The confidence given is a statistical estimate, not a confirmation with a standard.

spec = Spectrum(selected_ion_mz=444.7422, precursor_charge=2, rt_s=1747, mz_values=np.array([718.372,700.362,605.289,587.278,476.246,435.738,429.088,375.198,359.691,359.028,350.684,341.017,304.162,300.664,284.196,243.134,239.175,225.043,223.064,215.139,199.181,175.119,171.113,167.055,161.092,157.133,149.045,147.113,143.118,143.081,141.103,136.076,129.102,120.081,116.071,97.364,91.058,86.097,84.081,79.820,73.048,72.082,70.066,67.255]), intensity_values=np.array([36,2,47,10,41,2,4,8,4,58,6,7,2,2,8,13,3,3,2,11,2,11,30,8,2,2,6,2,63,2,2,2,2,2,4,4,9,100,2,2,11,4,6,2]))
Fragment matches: 86.097: L/I immonium; 143.118: a2; 171.113: b2; 175.119: y1; 215.139: internal LE-28; 243.134: internal LE; 284.196: b3; 304.162: y2; 350.684: y6-18(2+); 359.691: y6(2+); 375.198: y3; 435.738: parent-18(2+); 476.246: y4; 587.278: y5-18; 605.289: y5; 700.362: y6-18; 718.372: y6
Suggested sequence: GLLETAER, 99%
Modifications: none
Elemental formula: C37H65N11O14
Precursor error: -1.6 ppm
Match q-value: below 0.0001
Source protein: DUF4910 domain-containing protein (Pden_0089, A1AY62)
Protein positions: 409-416
Organism: Paracoccus denitrificans
Residues whose order the peaks leave open: G1-L2

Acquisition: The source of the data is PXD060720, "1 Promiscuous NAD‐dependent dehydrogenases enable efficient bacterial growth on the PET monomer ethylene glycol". In terms of species, the sample is from Paracoccus denitrificans SD1. Sample details: material: cells. The peptides come from proteins digested with trypsin. Mass spectrometer: Orbitrap Exploris 480. Fragmentation method: HCD.